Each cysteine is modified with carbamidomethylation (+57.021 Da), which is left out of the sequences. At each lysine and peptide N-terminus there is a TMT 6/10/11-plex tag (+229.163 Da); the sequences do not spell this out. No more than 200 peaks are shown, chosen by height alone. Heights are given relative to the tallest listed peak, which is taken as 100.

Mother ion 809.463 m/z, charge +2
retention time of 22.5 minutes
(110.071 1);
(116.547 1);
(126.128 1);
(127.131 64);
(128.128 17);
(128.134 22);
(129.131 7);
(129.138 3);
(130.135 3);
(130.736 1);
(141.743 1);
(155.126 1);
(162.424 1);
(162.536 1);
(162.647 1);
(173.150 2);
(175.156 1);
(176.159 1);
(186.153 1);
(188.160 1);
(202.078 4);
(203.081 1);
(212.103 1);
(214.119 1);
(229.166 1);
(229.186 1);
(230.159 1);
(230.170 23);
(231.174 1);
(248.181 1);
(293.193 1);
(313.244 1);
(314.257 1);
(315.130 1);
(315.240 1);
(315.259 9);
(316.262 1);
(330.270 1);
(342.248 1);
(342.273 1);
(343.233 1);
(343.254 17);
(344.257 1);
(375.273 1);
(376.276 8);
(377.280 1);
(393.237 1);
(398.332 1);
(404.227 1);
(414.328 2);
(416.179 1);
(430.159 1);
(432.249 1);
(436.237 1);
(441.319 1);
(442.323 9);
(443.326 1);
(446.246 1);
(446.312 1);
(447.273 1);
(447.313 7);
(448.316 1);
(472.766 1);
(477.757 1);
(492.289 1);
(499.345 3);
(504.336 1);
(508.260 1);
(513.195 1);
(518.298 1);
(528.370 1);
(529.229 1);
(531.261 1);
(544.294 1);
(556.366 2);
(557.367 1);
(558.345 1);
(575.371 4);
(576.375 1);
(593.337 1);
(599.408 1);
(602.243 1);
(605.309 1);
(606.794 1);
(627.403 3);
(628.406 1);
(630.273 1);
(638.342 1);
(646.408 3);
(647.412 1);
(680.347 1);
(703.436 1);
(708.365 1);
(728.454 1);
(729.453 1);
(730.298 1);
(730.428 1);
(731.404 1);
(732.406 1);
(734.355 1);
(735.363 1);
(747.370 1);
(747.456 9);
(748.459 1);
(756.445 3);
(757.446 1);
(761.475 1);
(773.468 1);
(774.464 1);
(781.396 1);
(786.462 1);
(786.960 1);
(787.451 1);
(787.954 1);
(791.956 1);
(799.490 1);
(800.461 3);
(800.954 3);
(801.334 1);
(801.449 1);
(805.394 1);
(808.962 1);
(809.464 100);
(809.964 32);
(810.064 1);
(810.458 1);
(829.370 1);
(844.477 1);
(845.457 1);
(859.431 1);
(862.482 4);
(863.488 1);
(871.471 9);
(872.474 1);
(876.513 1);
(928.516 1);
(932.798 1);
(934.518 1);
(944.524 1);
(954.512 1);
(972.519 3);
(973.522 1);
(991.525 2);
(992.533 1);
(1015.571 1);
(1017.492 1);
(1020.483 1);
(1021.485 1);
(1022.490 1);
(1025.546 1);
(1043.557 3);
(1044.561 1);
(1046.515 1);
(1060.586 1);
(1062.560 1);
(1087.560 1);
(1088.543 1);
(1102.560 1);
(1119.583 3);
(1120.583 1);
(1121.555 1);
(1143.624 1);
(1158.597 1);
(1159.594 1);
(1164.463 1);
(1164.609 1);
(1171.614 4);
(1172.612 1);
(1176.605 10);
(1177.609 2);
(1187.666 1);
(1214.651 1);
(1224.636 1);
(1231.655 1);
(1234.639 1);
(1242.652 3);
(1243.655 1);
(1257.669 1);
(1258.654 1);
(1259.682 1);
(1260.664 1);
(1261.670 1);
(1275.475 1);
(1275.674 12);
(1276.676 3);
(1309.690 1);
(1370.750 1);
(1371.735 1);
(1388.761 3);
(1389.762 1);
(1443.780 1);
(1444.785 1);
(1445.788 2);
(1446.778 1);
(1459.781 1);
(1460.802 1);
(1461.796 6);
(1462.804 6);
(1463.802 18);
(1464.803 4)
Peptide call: IVGGAEDTAQAK
Est. probability: 0.99
Modifications: only the fixed ones | Molecular formula: C64[13C]8H122N16[15N]2O23 | Theoretical neutral mass: 1616.9139 Da | Share of listed intensity explained: 82% | Order not fixed by the main ion series: none
Fragment ions: 126.13 -> tag reporter, 127.13 -> tag reporter, 128.13 -> tag reporter, 128.13 -> tag reporter, 129.13 -> tag reporter, 129.14 -> tag reporter, 130.14 -> tag reporter, 214.12 -> int(VGG), 230.17 -> cleaved tag, 231.17 -> cleaved tag iso1, 315.13 -> int(GGAE), 315.26 -> a1, 316.26 -> a1 iso1, 343.25 -> b1, 344.26 -> b1 iso1, 376.28 -> y1, 377.28 -> y1 iso1, 414.33 -> a2, 416.18 -> int(DTAQ), 442.32 -> b2, 443.33 -> b2 iso1, 447.31 -> y2, 448.32 -> y2 iso1, 499.35 -> b3, 528.37 -> a4, 556.37 -> b4, 557.37 -> b4 iso1, 558.35 -> y3-NH3, 575.37 -> y3, 576.38 -> y3 iso1, 599.41 -> a5, 627.40 -> b5, 628.41 -> b5 iso1, 638.34 -> y11++, 646.41 -> y4, 647.41 -> y4 iso1, 728.45 -> a6, 729.45 -> a6 iso1, 730.43 -> y5-NH3, 747.46 -> y5, 748.46 -> y5 iso1, 756.45 -> b6, 757.45 -> b6 iso1, 800.46 -> parent-H2O++, 809.46 -> parent++, 809.96 -> parent++ iso1, 844.48 -> y6-H2O, 845.46 -> y6-NH3, 862.48 -> y6, 863.49 -> y6 iso1, 871.47 -> b7, 872.47 -> b7 iso1, 944.52 -> a8, 954.51 -> b8-H2O, 972.52 -> b8, 973.52 -> b8 iso1, 991.53 -> y7, 992.53 -> y7 iso1, 1025.55 -> b9-H2O, 1043.56 -> b9, 1044.56 -> b9 iso1, 1062.56 -> y8, 1102.56 -> y9-NH3, 1119.58 -> y9, 1120.58 -> y9 iso1, 1143.62 -> a10, 1158.60 -> y10-H2O, 1159.59 -> y10-H2O iso1, 1171.61 -> b10, 1172.61 -> b10 iso1, 1176.61 -> y10, 1177.61 -> y10 iso1, 1214.65 -> a11, 1224.64 -> b11-H2O, 1242.65 -> b11, 1243.66 -> b11 iso1, 1257.67 -> y11-H2O, 1258.65 -> y11-NH3, 1275.67 -> y11, 1276.68 -> y11 iso1

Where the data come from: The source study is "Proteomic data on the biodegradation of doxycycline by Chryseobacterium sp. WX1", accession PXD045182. The sample comes from Chryseobacterium sp. P567. Sample details: strain: WX1; material: cells; time: 24 h; medium: doxycycline degradation medium. The protease here was trypsin. Fragment spectra were generated by HCD and measured on Orbitrap Exploris 480.